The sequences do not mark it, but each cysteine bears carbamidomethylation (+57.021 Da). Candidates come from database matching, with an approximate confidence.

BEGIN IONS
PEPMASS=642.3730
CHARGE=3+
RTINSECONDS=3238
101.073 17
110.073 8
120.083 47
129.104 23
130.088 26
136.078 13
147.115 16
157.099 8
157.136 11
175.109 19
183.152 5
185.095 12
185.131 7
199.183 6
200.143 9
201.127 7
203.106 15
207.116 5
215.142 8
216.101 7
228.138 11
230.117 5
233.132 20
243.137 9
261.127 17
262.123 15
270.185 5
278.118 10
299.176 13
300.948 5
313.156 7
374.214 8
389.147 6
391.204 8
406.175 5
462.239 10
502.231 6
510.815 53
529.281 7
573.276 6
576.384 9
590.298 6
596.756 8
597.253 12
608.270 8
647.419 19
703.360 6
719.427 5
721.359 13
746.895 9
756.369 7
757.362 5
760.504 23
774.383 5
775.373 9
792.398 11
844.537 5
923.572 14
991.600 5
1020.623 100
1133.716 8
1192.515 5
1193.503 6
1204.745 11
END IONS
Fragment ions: y1 (147.115), y5 (576.384), y6 (647.419), y7 (760.504), y8 (923.572), y9 (1020.623), y9^2 (510.815), y10 (1133.716), y11 (1204.745), b2 (203.106), b5 (608.270), b6 (721.359), b7 (792.398), y1-H2O (129.104), y1-NH3 (130.088), b2-H2O (185.095), b3-H2O (313.156), b6-H2O (703.360), b7-H2O (774.383), b7-NH3 (775.373), a2 (175.109), int IA-CO (157.136), int IA (185.131), int NI-CO (200.143), int SL (201.127), int NI (228.138), int TQ (230.117), int PY-CO (233.132), int PY (261.127), int YN (278.118), int NIA (299.176), int IPY (374.214), int YNI (391.204), int QYN (406.175), int YNIA (462.239), Imm-Q (101.073), Imm-Y (136.078)
Best candidate: TTQYNIAIPYLATSLKK
ID confidence: 99%
Modifications: none
Precursor mass error: +15.7 ppm
From protein: Metallophosphoesterase (CKN69_01780, A0A2R7ZYR6)
Protein positions: 27-43
Taxon: Carnobacterium divergens
Measured neutral mass: 1924.097 Da
Order taken from the database: Q3-N5, T13-K16

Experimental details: enzyme=trypsin. Acquired on Q Exactive HF-X with HCD.